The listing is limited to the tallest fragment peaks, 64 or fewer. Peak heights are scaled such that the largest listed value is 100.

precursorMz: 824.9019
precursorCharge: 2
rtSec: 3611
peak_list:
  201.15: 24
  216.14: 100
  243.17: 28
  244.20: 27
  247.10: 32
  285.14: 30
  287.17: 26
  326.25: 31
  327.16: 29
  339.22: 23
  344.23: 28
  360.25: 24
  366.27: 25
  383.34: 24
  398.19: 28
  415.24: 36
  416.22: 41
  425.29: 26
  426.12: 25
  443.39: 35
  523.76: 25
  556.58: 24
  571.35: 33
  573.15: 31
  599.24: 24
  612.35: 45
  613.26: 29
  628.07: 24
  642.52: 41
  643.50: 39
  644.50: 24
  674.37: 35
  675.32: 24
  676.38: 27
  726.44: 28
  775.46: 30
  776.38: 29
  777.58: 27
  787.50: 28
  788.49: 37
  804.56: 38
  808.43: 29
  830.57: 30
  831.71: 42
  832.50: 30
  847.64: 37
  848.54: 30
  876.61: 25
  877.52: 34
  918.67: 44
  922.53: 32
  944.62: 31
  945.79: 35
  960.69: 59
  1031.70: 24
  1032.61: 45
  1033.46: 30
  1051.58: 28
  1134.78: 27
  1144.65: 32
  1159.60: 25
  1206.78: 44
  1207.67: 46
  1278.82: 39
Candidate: GVSQAGVQFYHDLID
Est. probability: 99%
Modified residues: none
Calculated mass: 1647.7893 Da
Matched intensity: 20%
Cleavages seen: 7 of 14
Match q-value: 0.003
Cleavage: one end was not made by the enzyme
Fragment assignments: [(247.10, "y(2)"), (360.25, "y(3)"), (612.35, "y(5)"), (775.46, "y(6)"), (922.53, "y(7)"), (1206.78, "y(10)"), (443.39, "b(5)"), (599.24, "b(7)"), (425.29, "b(5)-H2O"), (216.14, "a(3)"), (344.23, "a(4)")]

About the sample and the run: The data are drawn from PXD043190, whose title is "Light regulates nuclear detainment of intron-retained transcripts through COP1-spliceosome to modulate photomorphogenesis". The sample was prepared from Arabidopsis thaliana. Conditions of this sample: genotype: DCS4 overexpression (Flag tag); treatment: immunoprecipitation bait DCS4 (Flag tag). Protease: trypsin. The fragmentation method was HCD, and the measurements were made on Orbitrap Fusion. Fragment tolerance: 0.5 m/z.